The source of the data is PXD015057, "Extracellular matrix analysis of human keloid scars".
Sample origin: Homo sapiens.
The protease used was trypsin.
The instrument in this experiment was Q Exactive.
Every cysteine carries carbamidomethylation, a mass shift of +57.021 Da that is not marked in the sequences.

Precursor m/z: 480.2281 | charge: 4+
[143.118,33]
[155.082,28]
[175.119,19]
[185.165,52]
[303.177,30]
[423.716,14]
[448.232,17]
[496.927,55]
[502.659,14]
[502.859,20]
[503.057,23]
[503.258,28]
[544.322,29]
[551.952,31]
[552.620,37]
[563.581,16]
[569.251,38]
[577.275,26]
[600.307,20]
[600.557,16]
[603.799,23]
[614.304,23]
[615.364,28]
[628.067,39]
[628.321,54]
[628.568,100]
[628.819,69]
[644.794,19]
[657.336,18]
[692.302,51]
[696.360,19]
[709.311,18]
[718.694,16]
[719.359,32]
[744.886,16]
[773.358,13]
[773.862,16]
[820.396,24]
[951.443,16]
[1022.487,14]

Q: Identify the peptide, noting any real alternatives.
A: LVCKEHEAMKDELCR (confidence 0.99)

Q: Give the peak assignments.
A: 175.119 -> y1 | 448.232 -> y3 | 577.275 -> y4 | 692.302 -> y5 | 820.396 -> y6 | 951.443 -> y7 | 1022.487 -> y8 | 644.794 -> y10++ | 709.311 -> y11++ | 773.358 -> y12++ | 569.251 -> y13+++ | 185.165 -> a2 | 773.862 -> y12++ M+1

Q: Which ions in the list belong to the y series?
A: y1, y3, y4, y5, y6, y7, y8, y10, y11, y12 and y13.

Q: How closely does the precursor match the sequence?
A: The deviation from the calculated m/z of 480.2299 is -3.8 ppm.

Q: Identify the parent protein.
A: Microfibrillar-associated protein 5 (MFAP5, Q13361), residues 127 to 141.

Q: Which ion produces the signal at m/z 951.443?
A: You are looking at y7 at m/z 951.443, which corresponds to the last 7 residues (MKDELCR), charge 1+.